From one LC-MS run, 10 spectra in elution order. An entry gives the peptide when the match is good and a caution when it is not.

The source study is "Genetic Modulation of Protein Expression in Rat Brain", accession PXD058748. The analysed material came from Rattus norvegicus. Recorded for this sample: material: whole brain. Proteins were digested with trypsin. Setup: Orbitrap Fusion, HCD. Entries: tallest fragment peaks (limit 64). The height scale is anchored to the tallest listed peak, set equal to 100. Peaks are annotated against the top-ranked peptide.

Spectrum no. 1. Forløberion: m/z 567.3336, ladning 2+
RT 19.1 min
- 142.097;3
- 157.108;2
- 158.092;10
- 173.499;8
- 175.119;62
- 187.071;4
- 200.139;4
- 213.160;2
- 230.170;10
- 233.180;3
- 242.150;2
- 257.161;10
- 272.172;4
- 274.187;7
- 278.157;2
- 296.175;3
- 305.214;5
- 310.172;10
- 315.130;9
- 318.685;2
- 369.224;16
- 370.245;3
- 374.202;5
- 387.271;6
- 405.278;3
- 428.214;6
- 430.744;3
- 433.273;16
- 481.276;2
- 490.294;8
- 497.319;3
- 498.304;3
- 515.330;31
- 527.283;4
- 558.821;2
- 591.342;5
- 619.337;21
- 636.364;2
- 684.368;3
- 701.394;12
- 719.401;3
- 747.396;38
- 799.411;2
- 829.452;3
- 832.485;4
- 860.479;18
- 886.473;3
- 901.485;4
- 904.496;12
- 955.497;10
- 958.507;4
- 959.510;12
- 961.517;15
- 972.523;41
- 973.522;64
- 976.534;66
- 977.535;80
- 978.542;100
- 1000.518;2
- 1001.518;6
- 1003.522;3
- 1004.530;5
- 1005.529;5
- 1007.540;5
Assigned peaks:
y1+ 175.119
b4+ 747.396
y4+ 515.330
b3+ 619.337
b5+ 860.479
b1+ 433.273
y6+ 701.394
y2-NH3+ 257.161
y1-NH3+ 158.092
int GEQ 315.130
b2+ 490.294
y2+ 274.187
y3+ 387.271
int GEQL 428.214
a3+ 591.342
intact tag 305.214
a5+ 832.485
y4-NH3+ 498.304
y4-H2O+ 497.319
a4+ 719.401
y3-NH3+ 370.245
a1+ 405.278
y6-NH3+ 684.368
parent-NH3++ 558.821
y1-H2O+ 157.108
Putative peptide: [+304.2071]-QGEQLVR
How sure: 95%
Could also be: none

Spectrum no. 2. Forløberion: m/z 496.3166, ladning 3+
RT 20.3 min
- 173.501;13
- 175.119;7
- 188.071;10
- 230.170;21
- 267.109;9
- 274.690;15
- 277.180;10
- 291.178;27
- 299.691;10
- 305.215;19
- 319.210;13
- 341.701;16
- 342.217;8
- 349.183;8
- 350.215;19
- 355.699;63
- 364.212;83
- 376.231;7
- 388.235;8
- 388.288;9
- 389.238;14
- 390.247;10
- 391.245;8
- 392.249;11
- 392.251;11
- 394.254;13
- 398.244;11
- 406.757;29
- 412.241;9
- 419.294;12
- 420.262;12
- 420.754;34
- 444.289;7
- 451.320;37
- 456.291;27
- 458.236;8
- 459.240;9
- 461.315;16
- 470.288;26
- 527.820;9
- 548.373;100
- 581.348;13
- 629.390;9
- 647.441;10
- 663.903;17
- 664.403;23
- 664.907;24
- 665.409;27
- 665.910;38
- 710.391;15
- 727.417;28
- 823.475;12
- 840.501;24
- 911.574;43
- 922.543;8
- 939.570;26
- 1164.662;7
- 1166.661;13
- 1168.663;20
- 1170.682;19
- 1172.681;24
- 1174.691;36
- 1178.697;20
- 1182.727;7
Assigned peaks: no assignments
Putative peptide: none found

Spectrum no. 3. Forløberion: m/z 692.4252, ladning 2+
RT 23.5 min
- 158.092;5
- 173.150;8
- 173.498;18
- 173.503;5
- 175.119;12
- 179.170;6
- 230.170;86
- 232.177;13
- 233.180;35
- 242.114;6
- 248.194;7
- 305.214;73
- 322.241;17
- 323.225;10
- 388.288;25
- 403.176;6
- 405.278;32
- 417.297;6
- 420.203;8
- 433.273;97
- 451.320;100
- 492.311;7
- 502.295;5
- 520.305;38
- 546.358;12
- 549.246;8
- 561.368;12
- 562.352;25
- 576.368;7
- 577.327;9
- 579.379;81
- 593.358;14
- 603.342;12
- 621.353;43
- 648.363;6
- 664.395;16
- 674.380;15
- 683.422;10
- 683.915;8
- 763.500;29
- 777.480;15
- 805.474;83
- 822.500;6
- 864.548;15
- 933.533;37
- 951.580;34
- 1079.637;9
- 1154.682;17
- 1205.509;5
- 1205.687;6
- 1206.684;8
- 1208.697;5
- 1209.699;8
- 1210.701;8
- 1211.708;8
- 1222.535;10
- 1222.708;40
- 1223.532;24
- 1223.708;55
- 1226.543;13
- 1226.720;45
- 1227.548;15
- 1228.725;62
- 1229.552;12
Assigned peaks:
y1+ 451.320
b1+ 433.273
b5+ 805.474
y2+ 579.379
intact tag 305.214
b3+ 621.353
b2+ 520.305
b6+ 933.533
y6+ 951.580
a1+ 405.278
y4+ 763.500
y2-NH3+ 562.352
b4-H2O+ 674.380
y5+ 864.548
a5+ 777.480
a3+ 593.358
b3-H2O+ 603.342
y2-H2O+ 561.368
parent-H2O++ 683.422
parent-NH3++ 683.915
a2+ 492.311
b2-H2O+ 502.295
Putative peptide: [+304.2071]-QSTAIQK[+304.2071]
How sure: 70%
Could also be: none

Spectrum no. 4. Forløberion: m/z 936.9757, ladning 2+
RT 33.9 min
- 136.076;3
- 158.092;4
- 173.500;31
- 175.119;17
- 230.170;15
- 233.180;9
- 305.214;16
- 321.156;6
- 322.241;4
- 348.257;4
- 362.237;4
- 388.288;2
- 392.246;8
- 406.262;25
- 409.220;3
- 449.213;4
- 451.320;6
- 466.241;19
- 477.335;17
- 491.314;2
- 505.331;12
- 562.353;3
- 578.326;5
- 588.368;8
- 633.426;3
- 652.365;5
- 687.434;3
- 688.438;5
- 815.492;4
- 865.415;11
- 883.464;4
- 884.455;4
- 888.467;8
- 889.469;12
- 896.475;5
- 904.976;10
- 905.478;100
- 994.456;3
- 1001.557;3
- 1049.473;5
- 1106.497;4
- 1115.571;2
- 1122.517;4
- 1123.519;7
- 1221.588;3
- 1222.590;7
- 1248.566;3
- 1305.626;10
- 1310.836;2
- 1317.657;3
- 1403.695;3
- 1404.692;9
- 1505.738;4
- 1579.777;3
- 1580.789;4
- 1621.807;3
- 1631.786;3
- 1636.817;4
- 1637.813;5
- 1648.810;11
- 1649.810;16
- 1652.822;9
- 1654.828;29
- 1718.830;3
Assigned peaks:
b1+ 406.262
y4+ 466.241
a2+ 477.335
y1+ 175.119
intact tag 305.214
b2+ 505.331
y8+ 865.415
parent-CH4SO++ 904.976
b3-CH4SO+ 588.368
y2-NH3+ 321.156
b3+ 652.365
y1-NH3+ 158.092
b5-CH4SO+ 815.492
y4-NH3+ 449.213
y10+ 1122.517
b4-CH4SO+ 687.434
immonium Y 136.076
y9+ 994.456
y13-CH4SO+ 1403.695
y3+ 409.220
y11+ 1221.588
b7-CH4SO+ 1001.557
Putative peptide: [+304.2071]-TVM[+15.9949]VQEGNVEGAYR
How sure: 99%
Could also be: none

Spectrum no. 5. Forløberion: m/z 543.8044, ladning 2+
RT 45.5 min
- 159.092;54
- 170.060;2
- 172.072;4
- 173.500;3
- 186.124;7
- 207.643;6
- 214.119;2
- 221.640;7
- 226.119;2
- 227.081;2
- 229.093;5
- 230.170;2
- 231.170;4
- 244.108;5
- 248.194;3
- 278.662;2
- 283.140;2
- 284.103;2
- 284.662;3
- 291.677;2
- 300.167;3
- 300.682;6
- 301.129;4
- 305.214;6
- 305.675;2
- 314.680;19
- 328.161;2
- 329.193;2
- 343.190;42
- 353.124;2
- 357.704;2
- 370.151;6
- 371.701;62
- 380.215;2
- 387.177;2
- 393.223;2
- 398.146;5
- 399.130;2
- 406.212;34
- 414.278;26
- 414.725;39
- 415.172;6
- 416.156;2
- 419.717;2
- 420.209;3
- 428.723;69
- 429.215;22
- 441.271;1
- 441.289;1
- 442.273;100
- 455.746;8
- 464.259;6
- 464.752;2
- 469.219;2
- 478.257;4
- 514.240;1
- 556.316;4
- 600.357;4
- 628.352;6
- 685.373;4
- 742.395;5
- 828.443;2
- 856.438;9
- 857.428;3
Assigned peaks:
b1+ 442.273
b5++ 428.723
b4++ 371.701
immonium W 159.092
a1+ 414.278
b5+ 856.438
int NV-CO 186.124
intact tag 305.214
b2+ 628.352
int WGGN 415.172
b4+ 742.395
int GGN 229.093
int WG 244.108
a2+ 600.357
b3+ 685.373
b6++ 478.257
int WGG 301.129
int GN 172.072
y2+ 231.170
b5-NH3++ 420.209
int GGNV 328.161
a5+ 828.443
int NV 214.119
b5-H2O++ 419.717
Putative peptide: [+304.2071]-HWGGNVL
How sure: 55%
Could also be: none

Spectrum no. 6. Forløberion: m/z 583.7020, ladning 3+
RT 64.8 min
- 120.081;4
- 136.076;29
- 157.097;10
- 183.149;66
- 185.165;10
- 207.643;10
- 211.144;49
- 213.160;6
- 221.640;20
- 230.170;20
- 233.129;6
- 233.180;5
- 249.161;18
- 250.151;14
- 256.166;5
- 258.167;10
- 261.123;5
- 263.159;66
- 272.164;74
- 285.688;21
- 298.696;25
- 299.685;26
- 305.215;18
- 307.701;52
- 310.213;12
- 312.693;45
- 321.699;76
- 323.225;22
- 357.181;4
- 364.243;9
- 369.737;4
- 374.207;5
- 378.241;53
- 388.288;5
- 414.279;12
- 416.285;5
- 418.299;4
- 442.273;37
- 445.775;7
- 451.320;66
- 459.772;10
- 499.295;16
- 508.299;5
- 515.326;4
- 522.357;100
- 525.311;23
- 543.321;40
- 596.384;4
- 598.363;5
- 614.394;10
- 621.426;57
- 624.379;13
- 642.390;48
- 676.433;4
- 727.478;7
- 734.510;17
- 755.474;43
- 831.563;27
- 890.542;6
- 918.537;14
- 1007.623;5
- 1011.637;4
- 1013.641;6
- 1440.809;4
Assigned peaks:
y2+ 522.357
b3++ 321.699
b2++ 272.164
b2-H2O++ 263.159
y1+ 451.320
int PL-CO 183.149
y3+ 621.426
b4++ 378.241
int PL 211.144
b3+ 642.390
b3-H2O++ 312.693
b4+ 755.474
b2+ 543.321
b1+ 442.273
immonium Y 136.076
y5+ 831.563
b2-H2O+ 525.311
b1++ 221.640
intact tag 305.215
y4+ 734.510
b6-H2O++ 499.295
b5+ 918.537
b3-H2O+ 624.379
int PLV 310.213
a1+ 414.279
b5++ 459.772
int VL-CO 185.165
a3+ 614.394
a4+ 727.478
int YP-CO 233.129
a5+ 890.542
int VL 213.160
int YP 261.123
int LYP 374.207
y5++ 416.285
b6++ 508.299
a2+ 515.326
Putative peptide: [+304.2071]-HTVLYPLVAK[+304.2071]
How sure: 99%
Could also be: none

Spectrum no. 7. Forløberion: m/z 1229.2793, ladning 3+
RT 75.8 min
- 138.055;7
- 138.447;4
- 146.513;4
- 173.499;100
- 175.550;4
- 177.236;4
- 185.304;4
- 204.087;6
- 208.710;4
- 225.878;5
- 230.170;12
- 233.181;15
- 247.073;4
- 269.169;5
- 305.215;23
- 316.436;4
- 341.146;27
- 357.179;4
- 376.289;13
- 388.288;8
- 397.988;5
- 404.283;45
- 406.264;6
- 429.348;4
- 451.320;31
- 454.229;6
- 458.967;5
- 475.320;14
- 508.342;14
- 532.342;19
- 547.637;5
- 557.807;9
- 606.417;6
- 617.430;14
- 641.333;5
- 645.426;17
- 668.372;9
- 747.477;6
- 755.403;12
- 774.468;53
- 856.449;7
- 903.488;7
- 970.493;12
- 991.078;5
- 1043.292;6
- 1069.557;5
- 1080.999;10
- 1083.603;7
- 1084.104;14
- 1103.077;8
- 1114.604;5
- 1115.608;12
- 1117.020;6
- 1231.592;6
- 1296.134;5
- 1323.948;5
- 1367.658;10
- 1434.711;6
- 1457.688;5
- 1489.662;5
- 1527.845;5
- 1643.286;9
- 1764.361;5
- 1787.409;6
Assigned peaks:
b5+ 774.468
b1+ 404.283
y1+ 451.320
int PQD 341.146
intact tag 305.215
b3+ 532.342
b4+ 645.426
y2+ 508.342
a4+ 617.430
b2+ 475.320
a1+ 376.289
y4+ 755.403
y6+ 970.493
y3+ 668.372
y5+ 856.449
int PQDL 454.229
b8+ 1114.604
y7+ 1069.557
int QDL 357.179
Putative peptide: [+304.2071]-VAGLEPQDLVEAHGTFYTSHC[+57.0215]VNTSC[+57.0215]GK[+304.2071]
How sure: 90%
Could also be: none

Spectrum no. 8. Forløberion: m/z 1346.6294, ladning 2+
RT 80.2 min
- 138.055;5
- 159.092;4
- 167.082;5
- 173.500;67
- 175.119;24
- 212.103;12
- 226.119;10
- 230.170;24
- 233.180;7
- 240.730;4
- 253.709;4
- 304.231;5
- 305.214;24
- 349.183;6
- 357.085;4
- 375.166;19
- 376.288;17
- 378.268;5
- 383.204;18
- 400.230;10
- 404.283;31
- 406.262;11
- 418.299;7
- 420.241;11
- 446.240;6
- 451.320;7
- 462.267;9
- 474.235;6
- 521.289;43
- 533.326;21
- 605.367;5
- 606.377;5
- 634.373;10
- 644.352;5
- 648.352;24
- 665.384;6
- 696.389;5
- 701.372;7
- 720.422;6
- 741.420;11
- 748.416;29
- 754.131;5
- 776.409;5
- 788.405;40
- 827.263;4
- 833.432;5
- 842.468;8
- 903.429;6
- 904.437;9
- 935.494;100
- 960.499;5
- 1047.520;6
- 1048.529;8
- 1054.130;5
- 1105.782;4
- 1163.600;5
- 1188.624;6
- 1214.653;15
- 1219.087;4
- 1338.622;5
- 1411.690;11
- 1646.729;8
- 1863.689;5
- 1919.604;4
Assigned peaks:
y7+ 788.405
b1+ 404.283
a4+ 748.416
intact tag 305.214
b3+ 648.352
y1+ 175.119
b2+ 533.326
y3-NH3+ 383.204
a1+ 376.288
y3+ 400.230
b7+ 13C 1048.529
y6+ 701.372
b7+ 1047.520
y8+ 903.429
b4+ 776.409
b5+ 833.432
y5+ 644.352
immonium W 159.092
Putative peptide: [+304.2071]-VEDQGVDYTWYEDSGPFPQR
How sure: 99%
Could also be: none

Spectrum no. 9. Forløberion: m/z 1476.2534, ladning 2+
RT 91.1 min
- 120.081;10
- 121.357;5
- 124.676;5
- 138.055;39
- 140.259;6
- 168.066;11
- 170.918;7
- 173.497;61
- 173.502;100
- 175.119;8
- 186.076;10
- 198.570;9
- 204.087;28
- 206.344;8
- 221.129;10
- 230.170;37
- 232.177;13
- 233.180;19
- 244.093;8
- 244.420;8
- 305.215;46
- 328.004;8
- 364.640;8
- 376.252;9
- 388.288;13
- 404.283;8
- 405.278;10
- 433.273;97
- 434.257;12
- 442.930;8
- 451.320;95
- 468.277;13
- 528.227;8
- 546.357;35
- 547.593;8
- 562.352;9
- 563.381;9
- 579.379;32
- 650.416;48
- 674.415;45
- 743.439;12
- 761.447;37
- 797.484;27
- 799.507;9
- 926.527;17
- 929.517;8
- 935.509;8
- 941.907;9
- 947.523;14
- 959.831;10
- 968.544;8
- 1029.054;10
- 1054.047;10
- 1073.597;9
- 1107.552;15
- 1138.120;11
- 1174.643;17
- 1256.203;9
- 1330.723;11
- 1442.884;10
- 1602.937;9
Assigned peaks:
b1+ 433.273
y1+ 451.320
y3+ 650.416
intact tag 305.215
b3+ 674.415
b4+ 761.447
b2+ 546.357
y2+ 579.379
y4+ 797.484
y7+ 1174.643
y5+ 926.527
b6+ 1107.552
b5+ 947.523
b4-H2O+ 743.439
y9+ 1330.723
immonium F 120.081
a1+ 405.278
y2-NH3+ 562.352
y6+ 1073.597
int GEG 244.093
b5-H2O+ 929.517
Putative peptide: [+304.2071]-QLQSWC[+57.0215]QEAGEGVTFEFAQK[+304.2071]
How sure: 90%
Could also be: none

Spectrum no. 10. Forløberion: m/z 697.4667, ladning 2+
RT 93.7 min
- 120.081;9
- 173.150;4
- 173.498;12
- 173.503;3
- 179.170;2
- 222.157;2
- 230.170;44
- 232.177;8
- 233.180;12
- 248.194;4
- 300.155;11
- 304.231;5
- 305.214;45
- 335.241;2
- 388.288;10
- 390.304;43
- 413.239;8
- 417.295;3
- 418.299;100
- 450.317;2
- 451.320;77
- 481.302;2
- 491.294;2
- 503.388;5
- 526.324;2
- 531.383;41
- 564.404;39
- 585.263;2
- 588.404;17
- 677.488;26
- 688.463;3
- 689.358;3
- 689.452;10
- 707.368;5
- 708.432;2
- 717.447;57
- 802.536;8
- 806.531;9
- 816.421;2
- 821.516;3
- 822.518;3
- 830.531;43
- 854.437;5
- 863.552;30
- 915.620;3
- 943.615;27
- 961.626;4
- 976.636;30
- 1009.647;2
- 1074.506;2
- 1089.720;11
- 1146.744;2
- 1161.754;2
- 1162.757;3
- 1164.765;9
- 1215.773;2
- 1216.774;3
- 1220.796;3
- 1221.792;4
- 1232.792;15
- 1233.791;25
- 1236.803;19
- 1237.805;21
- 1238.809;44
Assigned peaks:
b1+ 418.299
y1+ 451.320
b4+ 717.447
intact tag 305.214
b5+ 830.531
a1+ 390.304
b2+ 531.383
y2+ 564.404
y5+ 863.552
y6+ 976.636
b6+ 943.615
y3+ 677.488
b3+ 588.404
int IGE 300.155
a4+ 689.452
y4+ 806.531
a5+ 802.536
int IGEL 413.239
a2+ 503.388
a6+ 915.620
parent-H2O++ 688.463
Putative peptide: [+304.2071]-IIGELLK[+304.2071]
How sure: 55%
Could also be: [+304.2071]-LLGELLK[+304.2071] (35%)